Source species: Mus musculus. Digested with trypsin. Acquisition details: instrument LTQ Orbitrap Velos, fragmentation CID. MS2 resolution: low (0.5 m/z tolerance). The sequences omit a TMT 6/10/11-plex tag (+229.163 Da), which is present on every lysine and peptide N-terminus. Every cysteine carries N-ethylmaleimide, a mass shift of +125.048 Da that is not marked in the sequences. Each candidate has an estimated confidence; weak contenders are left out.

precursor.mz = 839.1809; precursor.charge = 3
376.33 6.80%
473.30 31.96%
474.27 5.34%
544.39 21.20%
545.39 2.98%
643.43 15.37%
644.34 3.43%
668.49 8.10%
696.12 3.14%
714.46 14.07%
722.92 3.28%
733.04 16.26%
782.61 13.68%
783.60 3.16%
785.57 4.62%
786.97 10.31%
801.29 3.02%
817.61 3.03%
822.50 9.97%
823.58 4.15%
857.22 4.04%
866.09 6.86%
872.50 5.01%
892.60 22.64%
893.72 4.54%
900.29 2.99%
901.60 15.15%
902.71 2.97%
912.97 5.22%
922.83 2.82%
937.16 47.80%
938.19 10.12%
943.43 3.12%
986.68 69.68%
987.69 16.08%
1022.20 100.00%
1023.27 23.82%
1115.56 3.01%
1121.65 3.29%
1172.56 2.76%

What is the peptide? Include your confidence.
LVHPNFIAPLLQASAAVAPK [secure]

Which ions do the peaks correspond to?
  376.33 y1
  473.30 y2
  544.39 y3
  643.43 y4
  714.46 y5
  785.57 y6
  872.50 y7
  943.43 y8
  1121.65 b8
  722.92 b11++
  786.97 b12++
  822.50 b13++
  866.09 b14++
  901.60 b15++
  937.16 b16++
  986.68 b17++
  1022.20 b18++
  892.60 b15-H2O++
  474.27 y2 M+1
  545.39 y3 M+1
  644.34 y4 M+1